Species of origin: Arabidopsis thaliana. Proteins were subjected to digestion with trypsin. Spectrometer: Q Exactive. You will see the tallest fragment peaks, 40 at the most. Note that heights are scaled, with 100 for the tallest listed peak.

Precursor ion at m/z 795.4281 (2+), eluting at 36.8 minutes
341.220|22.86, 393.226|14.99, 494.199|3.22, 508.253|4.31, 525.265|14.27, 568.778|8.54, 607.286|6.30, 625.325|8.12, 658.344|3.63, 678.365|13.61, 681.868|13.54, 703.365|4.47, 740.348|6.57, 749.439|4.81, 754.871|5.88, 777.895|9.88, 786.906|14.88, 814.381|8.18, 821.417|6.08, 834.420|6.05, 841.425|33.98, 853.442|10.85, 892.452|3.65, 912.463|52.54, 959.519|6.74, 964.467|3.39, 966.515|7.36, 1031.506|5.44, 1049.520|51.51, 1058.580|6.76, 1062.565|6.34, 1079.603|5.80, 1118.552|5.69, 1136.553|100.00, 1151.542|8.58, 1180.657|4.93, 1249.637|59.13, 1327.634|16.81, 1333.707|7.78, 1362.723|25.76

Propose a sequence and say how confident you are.
NLLLSHAYAVDAFR
Conf.: 99%

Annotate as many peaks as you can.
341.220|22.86 b3, 393.226|14.99 y3, 494.199|3.22 unknown, 508.253|4.31 y4, 525.265|14.27 y9++, 568.778|8.54 y10++, 607.286|6.30 unknown, 625.325|8.12 y11++, 658.344|3.63 unknown, 678.365|13.61 y6, 681.868|13.54 y12++, 703.365|4.47 unknown, 740.348|6.57 unknown, 749.439|4.81 b7, 754.871|5.88 unknown, 777.895|9.88 unknown, 786.906|14.88 unknown, 814.381|8.18 unknown, 821.417|6.08 unknown, 834.420|6.05 unknown, 841.425|33.98 y7, 853.442|10.85 unknown, 892.452|3.65 unknown, 912.463|52.54 y8, 959.519|6.74 unknown, 964.467|3.39 unknown, 966.515|7.36 b9-NH3, 1031.506|5.44 y9-H2O, 1049.520|51.51 y9, 1058.580|6.76 unknown, 1062.565|6.34 unknown, 1079.603|5.80 unknown, 1118.552|5.69 y10-H2O, 1136.553|100.00 y10, 1151.542|8.58 unknown, 1180.657|4.93 unknown, 1249.637|59.13 y11, 1327.634|16.81 unknown, 1333.707|7.78 unknown, 1362.723|25.76 y12

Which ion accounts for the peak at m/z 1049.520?
The peak at m/z 1049.520 is the ion y9, which here means the last 9 residues (HAYAVDAFR), charge 1+.

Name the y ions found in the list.
y3, y4, y6, y7, y8, y9, y10, y11 and y12.

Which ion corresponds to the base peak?
That peak, m/z 1136.553, is y10: the last 10 residues (SHAYAVDAFR), charge 1+.